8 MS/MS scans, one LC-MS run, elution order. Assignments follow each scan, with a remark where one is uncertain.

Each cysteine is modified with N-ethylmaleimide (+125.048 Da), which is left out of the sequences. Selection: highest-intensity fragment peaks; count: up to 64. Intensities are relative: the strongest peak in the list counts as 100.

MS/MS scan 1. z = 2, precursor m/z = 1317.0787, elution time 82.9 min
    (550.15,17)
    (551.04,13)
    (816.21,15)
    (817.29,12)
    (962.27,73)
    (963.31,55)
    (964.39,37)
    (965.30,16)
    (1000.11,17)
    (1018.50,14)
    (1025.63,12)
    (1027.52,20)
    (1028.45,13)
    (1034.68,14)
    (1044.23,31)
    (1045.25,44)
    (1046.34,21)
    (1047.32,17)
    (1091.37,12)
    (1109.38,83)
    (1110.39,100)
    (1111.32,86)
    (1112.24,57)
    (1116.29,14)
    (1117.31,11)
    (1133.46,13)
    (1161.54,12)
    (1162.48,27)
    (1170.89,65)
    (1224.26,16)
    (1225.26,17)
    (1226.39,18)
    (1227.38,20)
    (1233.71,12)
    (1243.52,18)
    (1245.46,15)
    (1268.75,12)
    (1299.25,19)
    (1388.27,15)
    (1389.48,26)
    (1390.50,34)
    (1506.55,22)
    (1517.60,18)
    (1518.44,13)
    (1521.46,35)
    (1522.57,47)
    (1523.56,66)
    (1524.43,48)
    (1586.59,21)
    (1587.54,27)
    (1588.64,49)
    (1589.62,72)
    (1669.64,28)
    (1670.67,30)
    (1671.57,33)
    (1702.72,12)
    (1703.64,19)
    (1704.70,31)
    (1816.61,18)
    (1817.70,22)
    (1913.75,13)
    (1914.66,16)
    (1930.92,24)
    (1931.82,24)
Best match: YEGTNHNLDAQYDFPAEDDIFR as its M+3 isotope, medium
Neutral mass: 2632.143 Da (M+3 peak)
Fragment annotation: 550.15 is y_4 | 816.21 is b_7 | 962.27 is y_8 | 963.31 is y_8 iso1 | 1044.23 is b_9 | 1091.37 is y_9-H2O | 1109.38 is y_9 | 1224.26 is y_10 | 1225.26 is b_11-H2O or y_21-H2O²⁺ | 1226.39 is b_11-NH3 | 1243.52 is b_11 | 1389.48 is b_12-NH3 | 1521.46 is b_13 | 1586.59 is y_13

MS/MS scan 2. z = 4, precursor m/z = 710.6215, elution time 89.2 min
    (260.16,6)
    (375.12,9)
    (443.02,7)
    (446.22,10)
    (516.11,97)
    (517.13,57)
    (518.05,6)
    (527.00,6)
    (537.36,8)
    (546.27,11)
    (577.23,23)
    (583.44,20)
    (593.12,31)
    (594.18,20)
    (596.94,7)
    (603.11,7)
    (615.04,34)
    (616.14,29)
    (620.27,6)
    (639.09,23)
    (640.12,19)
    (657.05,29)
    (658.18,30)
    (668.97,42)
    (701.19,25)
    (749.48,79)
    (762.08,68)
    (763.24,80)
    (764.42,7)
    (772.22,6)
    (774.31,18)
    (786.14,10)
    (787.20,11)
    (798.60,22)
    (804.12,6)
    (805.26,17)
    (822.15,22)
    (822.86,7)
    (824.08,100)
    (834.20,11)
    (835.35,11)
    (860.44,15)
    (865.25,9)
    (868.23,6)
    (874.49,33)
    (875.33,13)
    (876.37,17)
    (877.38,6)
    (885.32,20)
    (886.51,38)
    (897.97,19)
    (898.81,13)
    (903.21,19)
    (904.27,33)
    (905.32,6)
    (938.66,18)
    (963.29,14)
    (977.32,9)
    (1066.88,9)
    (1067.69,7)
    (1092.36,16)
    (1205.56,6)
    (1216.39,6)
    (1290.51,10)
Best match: RLDAVVLSTQHDPDVTQEQIFADIK as its M+1 isotope, high
Mods: none
Elemental formula: C124H200N34O42
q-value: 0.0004
Neutral mass: 2838.457 Da (M+1 peak)
Fragment annotation: 260.16 is y_2 | 375.12 is y_3 | 446.22 is y_4 | 537.36 is b_5-H2O | 546.27 is y_9²⁺ | 583.44 is b_16³⁺ | 593.12 is y_5 | 596.94 is y_10²⁺ | 749.48 is b_7-H2O or b_20³⁺ | 762.08 is y_20³⁺ | 774.31 is b_14²⁺ | 798.60 is b_21³⁺ | 822.15 is b_22³⁺ | 824.08 is b_15²⁺ | 874.49 is b_16²⁺ | 938.66 is b_17²⁺ | 963.29 is y_8 | 1066.88 is b_19²⁺ | 1290.51 is b_23²⁺

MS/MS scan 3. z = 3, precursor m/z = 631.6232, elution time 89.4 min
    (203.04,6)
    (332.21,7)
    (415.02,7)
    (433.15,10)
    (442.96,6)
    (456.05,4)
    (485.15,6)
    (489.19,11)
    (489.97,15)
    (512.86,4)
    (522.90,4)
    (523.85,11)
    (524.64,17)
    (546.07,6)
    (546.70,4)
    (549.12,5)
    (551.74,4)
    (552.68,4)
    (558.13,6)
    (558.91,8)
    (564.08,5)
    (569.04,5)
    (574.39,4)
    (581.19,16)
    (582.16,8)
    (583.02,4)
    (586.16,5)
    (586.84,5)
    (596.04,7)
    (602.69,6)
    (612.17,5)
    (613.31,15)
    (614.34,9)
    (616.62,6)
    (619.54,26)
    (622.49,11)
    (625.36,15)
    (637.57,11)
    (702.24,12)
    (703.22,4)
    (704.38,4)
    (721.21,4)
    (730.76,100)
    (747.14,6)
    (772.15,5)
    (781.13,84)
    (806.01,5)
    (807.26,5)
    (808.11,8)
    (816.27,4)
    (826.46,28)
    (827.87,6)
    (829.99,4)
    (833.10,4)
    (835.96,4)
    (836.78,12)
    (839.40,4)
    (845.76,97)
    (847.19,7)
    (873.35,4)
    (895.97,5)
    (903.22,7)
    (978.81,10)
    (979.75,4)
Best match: SDETGELIYHFDFYR as its M+1 isotope, high
Mods: none
Elemental formula: C87H118N20O28
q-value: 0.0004
Neutral mass: 1891.848 Da (M+1 peak)
Fragment annotation: 203.04 is b_2 | 332.21 is b_3 | 433.15 is b_4 | 524.64 is y_7²⁺ | 581.19 is y_8²⁺ | 619.54 is b_6 | 625.36 is precursor-H2O³⁺ | 637.57 is y_9²⁺ | 702.24 is y_10²⁺ | 730.76 is y_11²⁺ | 781.13 is y_12²⁺ | 845.76 is y_13²⁺ | 903.22 is y_14²⁺

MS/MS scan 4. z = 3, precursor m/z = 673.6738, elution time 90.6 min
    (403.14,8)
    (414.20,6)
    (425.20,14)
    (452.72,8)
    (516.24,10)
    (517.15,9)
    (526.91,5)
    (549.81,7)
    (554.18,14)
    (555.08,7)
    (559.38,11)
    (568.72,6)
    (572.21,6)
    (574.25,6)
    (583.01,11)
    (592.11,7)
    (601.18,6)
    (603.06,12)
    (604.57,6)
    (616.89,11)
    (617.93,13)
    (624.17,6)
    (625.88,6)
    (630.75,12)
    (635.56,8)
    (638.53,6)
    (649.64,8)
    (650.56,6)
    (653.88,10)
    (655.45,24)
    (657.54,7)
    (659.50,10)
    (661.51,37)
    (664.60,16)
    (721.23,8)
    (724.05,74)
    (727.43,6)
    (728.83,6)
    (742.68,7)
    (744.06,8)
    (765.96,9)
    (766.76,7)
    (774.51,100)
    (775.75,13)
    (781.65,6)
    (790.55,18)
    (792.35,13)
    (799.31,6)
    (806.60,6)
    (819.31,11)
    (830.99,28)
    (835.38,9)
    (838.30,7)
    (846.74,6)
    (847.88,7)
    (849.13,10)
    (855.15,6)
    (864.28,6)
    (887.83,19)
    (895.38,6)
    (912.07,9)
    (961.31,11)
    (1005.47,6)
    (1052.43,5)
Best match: EDLLTSVHVEEYSLEVR as its M+1 isotope, high
Mods: none
Elemental formula: C88H140N22O32
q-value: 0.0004
Neutral mass: 2018.000 Da (M+1 peak)
Fragment annotation: 403.14 is y_3 | 516.24 is y_4 | 554.18 is b_5-H2O or y_14³⁺ | 572.21 is b_5 | 603.06 is y_5 | 617.93 is b_11-H2O²⁺ | 630.75 is y_10²⁺ | 724.05 is y_12²⁺ | 774.51 is y_13²⁺ | 830.99 is y_14²⁺ | 887.83 is y_15²⁺

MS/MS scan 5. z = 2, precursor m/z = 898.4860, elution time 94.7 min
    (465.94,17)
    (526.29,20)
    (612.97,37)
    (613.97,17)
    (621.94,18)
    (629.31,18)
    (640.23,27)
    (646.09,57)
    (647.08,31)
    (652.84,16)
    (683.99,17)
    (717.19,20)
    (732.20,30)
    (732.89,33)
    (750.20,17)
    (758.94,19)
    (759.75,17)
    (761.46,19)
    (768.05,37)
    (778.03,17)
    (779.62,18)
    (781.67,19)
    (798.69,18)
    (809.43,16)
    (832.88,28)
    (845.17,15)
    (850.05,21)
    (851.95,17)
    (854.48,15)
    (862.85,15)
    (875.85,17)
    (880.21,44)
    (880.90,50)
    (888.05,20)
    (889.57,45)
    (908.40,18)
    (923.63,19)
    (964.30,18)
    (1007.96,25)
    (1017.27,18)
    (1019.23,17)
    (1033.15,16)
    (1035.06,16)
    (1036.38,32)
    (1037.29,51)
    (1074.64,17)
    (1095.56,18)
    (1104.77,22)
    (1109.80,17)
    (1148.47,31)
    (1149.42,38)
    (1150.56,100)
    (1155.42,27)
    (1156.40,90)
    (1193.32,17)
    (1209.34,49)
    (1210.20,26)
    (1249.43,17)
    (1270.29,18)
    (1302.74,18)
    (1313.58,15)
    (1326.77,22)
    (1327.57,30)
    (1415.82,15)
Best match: FLAHGNPLLADWITAR as its M+1 isotope, high
Mods: none
Elemental formula: C84H127N23O21
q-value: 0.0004
Neutral mass: 1794.957 Da (M+1 peak)
Fragment annotation: 526.29 is b_5 | 640.23 is b_6 | 646.09 is y_5 | 647.08 is y_5 iso1 | 732.20 is y_13²⁺ | 761.46 is y_6 | 768.05 is y_14²⁺ | 1149.42 is b_11 | 1155.42 is y_10 | 1326.77 is y_12

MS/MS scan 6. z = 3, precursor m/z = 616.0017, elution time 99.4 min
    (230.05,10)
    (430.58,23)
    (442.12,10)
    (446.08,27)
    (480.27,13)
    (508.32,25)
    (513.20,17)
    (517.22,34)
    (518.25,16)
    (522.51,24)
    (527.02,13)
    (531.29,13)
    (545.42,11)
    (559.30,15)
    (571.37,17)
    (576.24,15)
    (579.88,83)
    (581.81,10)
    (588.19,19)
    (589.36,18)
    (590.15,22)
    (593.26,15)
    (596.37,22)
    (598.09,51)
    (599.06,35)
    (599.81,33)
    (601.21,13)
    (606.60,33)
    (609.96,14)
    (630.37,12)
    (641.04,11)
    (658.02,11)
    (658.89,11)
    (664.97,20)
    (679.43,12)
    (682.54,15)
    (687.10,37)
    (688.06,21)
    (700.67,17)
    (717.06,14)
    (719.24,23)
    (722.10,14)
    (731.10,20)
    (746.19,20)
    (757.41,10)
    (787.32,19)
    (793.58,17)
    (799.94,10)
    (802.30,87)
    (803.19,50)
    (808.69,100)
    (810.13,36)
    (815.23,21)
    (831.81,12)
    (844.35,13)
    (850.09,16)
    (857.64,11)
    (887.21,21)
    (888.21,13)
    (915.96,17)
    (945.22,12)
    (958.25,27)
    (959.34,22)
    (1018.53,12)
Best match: TKPGGFEGIGVDGLAWLK as its M+1 isotope, high
Mods: none
Elemental formula: C86H133N21O24
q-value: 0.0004
Neutral mass: 1844.983 Da (M+1 peak)
Fragment annotation: 230.05 is b_2 | 446.08 is y_3 | 517.22 is y_4 | 579.88 is b_12²⁺ | 588.19 is b_6 | 630.37 is y_5 | 664.97 is b_14²⁺ | 687.10 is y_6 | 688.06 is y_6 iso1 | 717.06 is b_7 | 793.58 is b_16²⁺ | 802.30 is y_7 | 803.19 is y_7 iso1 | 808.69 is y_16²⁺ | 850.09 is b_17²⁺ | 887.21 is b_9 | 888.21 is b_9 iso1 | 958.25 is y_9

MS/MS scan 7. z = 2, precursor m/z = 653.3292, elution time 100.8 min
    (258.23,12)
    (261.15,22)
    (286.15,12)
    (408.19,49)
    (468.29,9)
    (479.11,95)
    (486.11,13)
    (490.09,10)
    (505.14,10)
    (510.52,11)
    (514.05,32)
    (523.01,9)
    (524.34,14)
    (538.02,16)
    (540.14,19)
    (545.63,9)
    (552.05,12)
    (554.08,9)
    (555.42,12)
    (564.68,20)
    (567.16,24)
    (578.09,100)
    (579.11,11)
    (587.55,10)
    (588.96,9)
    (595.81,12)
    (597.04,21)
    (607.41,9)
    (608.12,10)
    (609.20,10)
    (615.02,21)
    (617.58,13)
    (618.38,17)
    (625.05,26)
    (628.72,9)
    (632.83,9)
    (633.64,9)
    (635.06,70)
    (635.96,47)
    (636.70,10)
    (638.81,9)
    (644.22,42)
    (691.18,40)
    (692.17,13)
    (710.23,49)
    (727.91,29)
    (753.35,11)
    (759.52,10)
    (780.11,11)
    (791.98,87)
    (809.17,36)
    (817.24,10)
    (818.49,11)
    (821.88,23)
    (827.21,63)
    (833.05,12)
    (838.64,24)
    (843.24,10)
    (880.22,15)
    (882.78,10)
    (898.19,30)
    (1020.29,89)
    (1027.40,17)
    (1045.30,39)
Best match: N[Deamidated]GLCTIVAFNK, high
Mods: deamidation on N1
Elemental formula: C58H92N14O18S
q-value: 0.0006
Neutral mass: 1304.644 Da
Fragment annotation: 408.19 is y_3 | 479.11 is y_4 | 510.52 is y_8²⁺ | 514.05 is b_4 | 567.16 is y_9²⁺ | 578.09 is y_5 | 579.11 is y_5 iso1 | 595.81 is y_10²⁺ | 597.04 is b_5-H2O | 615.02 is b_5 | 644.22 is precursor-H2O²⁺ | 691.18 is y_6 | 692.17 is y_6 iso1 | 809.17 is b_7-H2O | 827.21 is b_7 | 880.22 is b_8-H2O | 898.19 is b_8 | 1020.29 is y_8 | 1045.30 is b_9

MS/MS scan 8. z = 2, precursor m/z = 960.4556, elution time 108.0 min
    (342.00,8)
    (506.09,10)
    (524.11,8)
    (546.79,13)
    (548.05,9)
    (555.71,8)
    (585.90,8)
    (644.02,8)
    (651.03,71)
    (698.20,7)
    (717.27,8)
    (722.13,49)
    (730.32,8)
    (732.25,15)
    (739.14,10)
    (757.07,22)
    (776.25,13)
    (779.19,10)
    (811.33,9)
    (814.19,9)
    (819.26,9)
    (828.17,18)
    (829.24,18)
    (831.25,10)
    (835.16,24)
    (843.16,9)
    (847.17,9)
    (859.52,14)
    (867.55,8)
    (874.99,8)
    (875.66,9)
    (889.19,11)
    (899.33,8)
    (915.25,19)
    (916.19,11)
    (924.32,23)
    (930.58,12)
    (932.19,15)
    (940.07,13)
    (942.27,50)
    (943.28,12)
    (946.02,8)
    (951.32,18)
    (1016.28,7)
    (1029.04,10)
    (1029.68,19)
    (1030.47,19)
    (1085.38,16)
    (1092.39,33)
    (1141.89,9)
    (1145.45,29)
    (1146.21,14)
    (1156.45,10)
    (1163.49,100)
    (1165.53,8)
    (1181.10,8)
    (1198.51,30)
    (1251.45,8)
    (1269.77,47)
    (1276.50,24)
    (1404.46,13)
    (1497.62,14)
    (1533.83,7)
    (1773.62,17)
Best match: GISEQ[Deamidated]QIAEQLACFEK, fairly high; else GISEQQ[Deamidated]IAEQLACFEK, very low
Mods: deamidation on Q5
Elemental formula: C83H130N20O30S
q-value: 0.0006
Neutral mass: 1918.897 Da
Fragment annotation for the leading candidate: 546.79 is y_8²⁺ | 644.02 is b_6 | 651.03 is y_4 | 722.13 is y_5 | 739.14 is b_7-H2O | 757.07 is b_7 | 811.33 is b_8-NH3 | 828.17 is b_8 | 835.16 is y_6 | 875.66 is y_14²⁺ | 932.19 is y_15²⁺ | 951.32 is precursor-H2O²⁺ | 1085.38 is b_10 | 1092.39 is y_8 | 1145.45 is y_9-H2O | 1163.49 is y_9 | 1198.51 is b_11 | 1251.45 is b_12-H2O | 1269.77 is b_12 | 1276.50 is y_10 | 1404.46 is y_11 | 1497.62 is b_13 | 1533.83 is y_12 | 1773.62 is b_15

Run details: Peptides were produced with trypsin as the protease. Setup: Orbitrap Fusion Lumos, CID. Fragment m/z values are accurate only to about 0.5.